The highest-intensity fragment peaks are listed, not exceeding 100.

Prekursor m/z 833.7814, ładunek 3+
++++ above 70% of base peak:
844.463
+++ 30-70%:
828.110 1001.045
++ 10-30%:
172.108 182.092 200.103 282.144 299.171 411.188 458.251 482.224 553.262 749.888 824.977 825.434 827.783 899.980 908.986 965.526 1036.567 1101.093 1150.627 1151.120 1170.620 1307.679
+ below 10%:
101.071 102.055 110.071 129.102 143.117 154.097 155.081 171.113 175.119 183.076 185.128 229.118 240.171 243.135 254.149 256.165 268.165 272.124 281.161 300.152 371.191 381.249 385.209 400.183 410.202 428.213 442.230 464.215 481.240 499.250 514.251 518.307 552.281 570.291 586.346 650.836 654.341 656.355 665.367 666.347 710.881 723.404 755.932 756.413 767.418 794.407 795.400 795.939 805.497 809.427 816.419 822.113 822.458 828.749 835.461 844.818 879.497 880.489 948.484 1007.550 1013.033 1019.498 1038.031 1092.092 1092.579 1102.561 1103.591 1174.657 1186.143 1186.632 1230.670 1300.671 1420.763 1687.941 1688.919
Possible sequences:
1) QAVEAALEPGILHYQGVHKPWR (confidence 0.99)
Modified residues: none; Monoisotopic mass: 2498.3183 Da; Error: +1.6 ppm; Backbone bonds with an ion: 19 of 21; Protein: Glycosyl transferase family 8 (Amuc_0753, B2UQ54); Neutral mass: 2498.322 Da; Order not shown by the fragments: G16-V17, P20-W21
Identified fragments:
y14++ 844.463
precursor-NH3+++ 828.110
y17++ 1001.045
y20++ isotope 1151.120
y18++ 1036.567
y16++ 965.526
precursor-H2O+++ 827.783
y19++ 1101.093
y3 458.251
b2 200.103
b3 299.171
y15++ 908.986
a2 172.108
b3-NH3 282.144
y15-H2O++ 899.980
b4-NH3 411.188
y20++ 1150.627
b5-NH3 482.224
y9 1170.620
y10 1307.679
b6-NH3 553.262
b2-H2O 182.092
int PG 155.081
y8 1007.550
b4-H2O 410.202
y10++ 654.341
y7 879.497
y11++ 710.881
y5 723.404
y19-NH3++ 1092.579
y4 586.346
int VE 229.118
y14 1687.941
b3-H2O 281.161
b8-H2O 794.407
b4 428.213
y19-H2O++ 1092.092
y11 1420.763
b5-H2O 481.240
y1 175.119
imm(H) 110.071
a1 101.071
imm(E) 102.055
y13++ 795.939
b2-NH3 183.076
b6 570.291
int PGI 268.165
int AVEA 371.191
int EAA 272.124
int EAAL 385.209
b6-H2O 552.281
int PGILH 518.307
b5 499.250
y12++ 767.418
y21++ 1186.143
b8-NH3 795.400
b10-H2O 948.484
b12-H2O 1174.657
int AV 171.113
b13++ 665.367
int AV-CO 143.117
int AL 185.128
b13-H2O++ 656.355
int LE 243.135
int PGIL 381.249
int AAL 256.165
b7-NH3 666.347
b19-NH3++ 1013.033

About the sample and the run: Sample organism: Akkermansia muciniphila ATCC BAA-835. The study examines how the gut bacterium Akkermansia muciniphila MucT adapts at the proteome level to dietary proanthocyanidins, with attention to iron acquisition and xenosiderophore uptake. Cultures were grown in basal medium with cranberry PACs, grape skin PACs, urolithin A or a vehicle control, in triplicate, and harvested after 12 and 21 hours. Recorded for this sample: strain: MucT (ATCC BAA-835); material: cells; medium: basal medium; treatment: vehicle control; time: 12 h. Proteins were subjected to digestion with trypsin. Precursors were fragmented using HCD; instrument: Orbitrap Exploris 480.